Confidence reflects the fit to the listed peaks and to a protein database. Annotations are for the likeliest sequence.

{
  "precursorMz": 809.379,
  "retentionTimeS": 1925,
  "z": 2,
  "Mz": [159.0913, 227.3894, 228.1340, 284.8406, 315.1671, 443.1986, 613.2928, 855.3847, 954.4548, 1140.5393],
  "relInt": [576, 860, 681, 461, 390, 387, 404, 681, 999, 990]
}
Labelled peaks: imm W (159.0913), b2+ (228.1340), b3+ (315.1671), y5+ (613.2928), y7+ (855.3847), y8+ (954.4548), y9+ (1140.5393)
Rank 1: LNSYWVNQDSTYK (almost certain)
Modified residues: none
Calculated mass: 1616.7471 Da
Backbone bonds with an ion: 6 of 12
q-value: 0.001
Stretches of unproven order: L1-N2, N7-Q8, D9-K13

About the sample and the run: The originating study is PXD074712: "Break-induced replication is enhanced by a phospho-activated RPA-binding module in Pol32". Species listed for the study: Escherichia coli and Saccharomyces cerevisiae. Proteolysis was carried out with trypsin. Fragment spectra were generated by HCD and measured on Orbitrap Exploris 480.